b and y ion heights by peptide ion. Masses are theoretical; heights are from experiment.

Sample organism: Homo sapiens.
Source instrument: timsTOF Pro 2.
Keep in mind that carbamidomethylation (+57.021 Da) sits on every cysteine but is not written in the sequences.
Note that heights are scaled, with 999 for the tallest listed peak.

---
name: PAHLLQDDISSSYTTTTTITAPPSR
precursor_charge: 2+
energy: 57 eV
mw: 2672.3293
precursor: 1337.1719
mz: [456.2565, 532.3242, 628.3413, 660.3828, 741.4254, 775.4097, 890.4366, 1003.5208, 1145.6161, 1177.5848, 1246.6638, 1427.6802]
intensity: [999, 348, 253, 592, 560, 325, 99, 226, 172, 534, 226, 353]
label: ["y4", "b5", "y6", "b6", "y7", "b7", "b8", "b9", "y11", "b11", "y12", "b13"]

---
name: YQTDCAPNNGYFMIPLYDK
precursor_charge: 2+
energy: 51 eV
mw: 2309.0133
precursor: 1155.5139
mz: [425.2031, 508.2038, 538.2872, 635.3399, 668.2344, 739.2715, 748.4240, 879.4645, 1064.4102, 1189.5962, 1246.6177, 1284.4950]
intensity: [460, 395, 411, 801, 256, 374, 999, 203, 470, 267, 406, 369]
label: ["y3", "b4", "y4", "y5", "b5", "b6", "y6", "y7", "b9", "y9", "y10", "b11"]

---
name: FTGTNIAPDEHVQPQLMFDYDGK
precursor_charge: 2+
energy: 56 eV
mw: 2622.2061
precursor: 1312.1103
mz: [482.2245, 597.2515, 705.3566, 744.3199, 875.3604, 1213.5558]
intensity: [333, 503, 397, 999, 369, 354]
label: ["y4", "y5", "b7", "y6", "y7", "y10"]

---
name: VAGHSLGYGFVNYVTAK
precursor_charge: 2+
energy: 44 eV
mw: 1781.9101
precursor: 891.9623
mz: [319.1976, 365.1932, 418.2660, 452.2252, 565.3093, 581.3293, 622.3307, 695.3723, 785.3940, 794.4407, 842.4155, 941.5091, 989.4839, 998.5306, 1088.5524, 1161.5939, 1202.5953, 1218.6154, 1331.6995, 1365.6586, 1418.7314, 1464.7271, 1565.7747]
intensity: [654, 691, 612, 999, 874, 429, 795, 354, 387, 337, 296, 270, 533, 458, 250, 682, 420, 375, 445, 429, 575, 325, 366]
label: ["y3", "b4", "y4", "b5", "b6", "y5", "b7", "y6", "b8", "y7", "b9", "y8", "b10", "y9", "b11", "y10", "b12", "y11", "y12", "b13", "y13", "b14", "b15"]

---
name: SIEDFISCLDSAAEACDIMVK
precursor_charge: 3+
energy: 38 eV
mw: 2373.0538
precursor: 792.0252
mz: [377.2217, 445.1929, 592.2613, 605.3327, 705.3454, 765.3633, 791.8491, 792.3774, 836.4005, 965.4414, 965.4431, 1036.4802, 1065.4921, 1180.5190, 1194.5493]
intensity: [634, 579, 414, 445, 439, 999, 250, 457, 609, 402, 360, 548, 426, 335, 55]
label: ["y3", "b4", "b5", "y5", "b6", "y6", "y14^2", "b7", "y7", "y17^2", "y8", "y9", "b9", "b10", "y11"]

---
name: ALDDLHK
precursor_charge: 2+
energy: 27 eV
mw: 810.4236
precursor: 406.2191
mz: [284.1717, 397.2558, 512.2827, 627.3097, 740.3937]
intensity: [569, 670, 335, 714, 999]
label: ["y2", "y3", "y4", "y5", "y6"]

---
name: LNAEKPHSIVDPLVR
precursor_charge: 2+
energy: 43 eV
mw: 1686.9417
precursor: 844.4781
mz: [228.1343, 484.3242, 653.3617, 698.4196, 1132.6473]
intensity: [855, 999, 588, 493, 417]
label: ["b2", "y4", "b6", "y6", "y10"]

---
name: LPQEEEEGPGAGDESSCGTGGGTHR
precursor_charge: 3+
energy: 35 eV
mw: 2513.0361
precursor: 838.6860
mz: [468.2453, 584.2899, 685.3376, 742.3591, 830.3424, 855.3730, 902.3897, 1066.4688, 1088.4276, 1320.5233]
intensity: [540, 943, 589, 478, 763, 56, 440, 428, 999, 465]
label: ["b4", "y6", "y7", "y8", "y18^2", "b7", "y9", "b10", "y22^2", "y13"]

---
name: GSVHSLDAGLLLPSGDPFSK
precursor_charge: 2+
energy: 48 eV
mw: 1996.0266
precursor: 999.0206
mz: [381.1881, 468.2201, 478.2660, 581.3042, 696.3311, 767.3682, 834.3992, 937.4738, 947.4833, 1050.5579, 1163.6418, 1230.6729, 1416.7369, 1529.8210]
intensity: [999, 713, 455, 623, 342, 370, 196, 107, 185, 196, 112, 471, 174, 376]
label: ["b4", "b5", "y4", "b6", "b7", "b8", "y8", "b10", "y9", "b11", "b12", "y12", "y14", "y15"]

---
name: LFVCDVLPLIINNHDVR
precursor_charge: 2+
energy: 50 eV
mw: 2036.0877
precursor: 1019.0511
mz: [526.2732, 635.2858, 734.3542, 754.3591, 847.4382, 1190.6641, 1303.7480]
intensity: [730, 943, 707, 999, 640, 887, 213]
label: ["y4", "b5", "b6", "y6", "b7", "y10", "y11"]

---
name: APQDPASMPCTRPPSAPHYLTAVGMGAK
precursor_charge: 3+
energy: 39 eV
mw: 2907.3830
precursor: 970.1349
mz: [412.1827, 658.3450, 798.3451, 1031.4672, 1056.0299, 1249.1111, 1370.6538, 1664.7520]
intensity: [491, 999, 736, 549, 497, 543, 800, 53]
label: ["b4", "y13^2", "b8", "b19^2", "y20^2", "y24^2", "y26^2", "b16"]

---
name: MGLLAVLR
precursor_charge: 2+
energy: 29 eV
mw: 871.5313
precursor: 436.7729
mz: [288.2030, 387.2714, 415.2374, 458.3085, 571.3926, 684.4767, 741.4981]
intensity: [640, 811, 424, 697, 999, 387, 759]
label: ["y2", "y3", "b4", "y4", "y5", "y6", "y7"]

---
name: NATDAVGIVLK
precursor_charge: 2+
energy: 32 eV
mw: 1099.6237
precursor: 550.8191
mz: [359.2653, 402.1619, 473.1991, 529.3708, 628.4392, 699.4763, 814.5033, 841.4414, 915.5510, 986.5881]
intensity: [513, 390, 385, 325, 619, 999, 710, 472, 280, 335]
label: ["y3", "b4", "b5", "y5", "y6", "y7", "y8", "b9", "y9", "y10"]

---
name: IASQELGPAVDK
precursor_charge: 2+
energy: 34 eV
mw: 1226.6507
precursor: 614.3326
mz: [262.1397, 400.2191, 529.2980, 586.3195, 699.3672, 699.4036, 796.4199, 966.5255, 1081.5524, 1114.5739]
intensity: [999, 907, 805, 398, 734, 347, 938, 489, 484, 280]
label: ["y2", "b4", "y5", "y6", "b7", "y7", "b8", "b10", "b11", "y11"]